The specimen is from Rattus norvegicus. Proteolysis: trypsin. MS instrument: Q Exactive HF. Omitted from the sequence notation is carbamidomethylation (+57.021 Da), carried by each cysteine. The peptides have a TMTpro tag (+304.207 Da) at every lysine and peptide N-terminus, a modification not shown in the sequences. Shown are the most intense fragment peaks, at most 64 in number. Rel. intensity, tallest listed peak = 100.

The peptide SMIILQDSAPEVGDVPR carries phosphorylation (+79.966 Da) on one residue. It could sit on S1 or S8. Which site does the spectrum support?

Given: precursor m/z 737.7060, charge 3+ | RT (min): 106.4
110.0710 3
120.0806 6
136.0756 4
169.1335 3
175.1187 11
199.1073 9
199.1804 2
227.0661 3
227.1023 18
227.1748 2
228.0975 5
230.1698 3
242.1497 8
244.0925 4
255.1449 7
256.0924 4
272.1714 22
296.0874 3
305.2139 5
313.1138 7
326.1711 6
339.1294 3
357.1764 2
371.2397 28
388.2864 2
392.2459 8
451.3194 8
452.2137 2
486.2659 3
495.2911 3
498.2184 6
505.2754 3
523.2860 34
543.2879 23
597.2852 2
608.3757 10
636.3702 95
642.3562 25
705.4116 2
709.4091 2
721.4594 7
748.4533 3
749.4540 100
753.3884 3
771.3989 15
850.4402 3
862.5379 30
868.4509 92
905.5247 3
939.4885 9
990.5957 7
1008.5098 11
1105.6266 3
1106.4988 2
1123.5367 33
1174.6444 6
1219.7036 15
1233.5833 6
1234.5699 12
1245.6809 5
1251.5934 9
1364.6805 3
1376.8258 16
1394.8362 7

Assigned site S8: SMIILQDS(ph)APEVGDVPR. Placement on S8 fits b2 at 523.2860, b3 at 636.3702 and b4 at 749.4540; placement on S1 does not.

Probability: 99%
Assigned peaks: y1 = 175.1187, y2 = 272.1714, y3 = 371.2397, y4 = 486.2659, y5 = 543.2879, y6 = 642.3562, y7 = 771.3989, y8 = 868.4509, y9 = 939.4885, b1 = 392.2459, b2 = 523.2860, b3 = 636.3702, b4 = 749.4540, b5 = 862.5379, b6 = 990.5957, b7 = 1105.6266, y2-NH3 = 255.1449, y7-H2O = 753.3884, y8-H2O = 850.4402, y10-H3PO4 = 1008.5098, y11-H3PO4 = 1123.5367, y12-H3PO4 = 1251.5934, y13-H3PO4 = 1364.6805, b2-H2O = 505.2754, b8-H3PO4 = 1174.6444, b9-H3PO4 = 1245.6809, a2 = 495.2911, a3 = 608.3757, a4 = 721.4594, int PE-CO = 199.1073, int II-CO = 199.1804, int PE = 227.1023, int II = 227.1748, int LQ = 242.1497, int QD = 244.0925, int PEV = 326.1711, int LQD = 357.1764, int PEVGD = 498.2184, int PEVGDV = 597.2852, whole tag = 305.2139